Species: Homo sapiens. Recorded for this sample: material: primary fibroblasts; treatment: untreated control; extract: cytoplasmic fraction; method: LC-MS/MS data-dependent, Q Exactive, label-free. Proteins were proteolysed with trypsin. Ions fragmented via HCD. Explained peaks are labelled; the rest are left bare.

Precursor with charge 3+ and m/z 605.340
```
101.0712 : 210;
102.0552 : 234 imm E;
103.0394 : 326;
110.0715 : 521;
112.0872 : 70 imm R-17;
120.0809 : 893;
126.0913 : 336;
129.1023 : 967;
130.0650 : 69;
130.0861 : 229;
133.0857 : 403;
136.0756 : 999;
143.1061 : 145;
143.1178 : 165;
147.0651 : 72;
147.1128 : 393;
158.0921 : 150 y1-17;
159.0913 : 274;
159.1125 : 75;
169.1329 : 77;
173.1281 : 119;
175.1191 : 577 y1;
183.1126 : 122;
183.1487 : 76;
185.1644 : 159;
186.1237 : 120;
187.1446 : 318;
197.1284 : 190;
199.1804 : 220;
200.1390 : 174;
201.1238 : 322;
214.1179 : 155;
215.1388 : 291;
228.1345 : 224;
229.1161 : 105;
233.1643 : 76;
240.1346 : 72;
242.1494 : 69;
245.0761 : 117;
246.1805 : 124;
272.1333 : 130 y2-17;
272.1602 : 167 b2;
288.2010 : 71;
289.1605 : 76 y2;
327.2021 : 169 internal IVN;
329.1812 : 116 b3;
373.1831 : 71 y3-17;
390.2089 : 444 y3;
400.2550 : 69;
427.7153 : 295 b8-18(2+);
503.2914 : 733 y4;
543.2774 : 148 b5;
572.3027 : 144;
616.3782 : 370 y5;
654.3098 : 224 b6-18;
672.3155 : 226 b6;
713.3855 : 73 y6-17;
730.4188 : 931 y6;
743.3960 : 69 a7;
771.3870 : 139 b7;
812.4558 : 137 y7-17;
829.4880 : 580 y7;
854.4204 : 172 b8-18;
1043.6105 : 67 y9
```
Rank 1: [Acetyl]-TKGVDEVTIVNILTNR
Reliability: high
Explained intensity: 40%
Order not shown by the fragments: T1-K2, V4-D5, T8-I9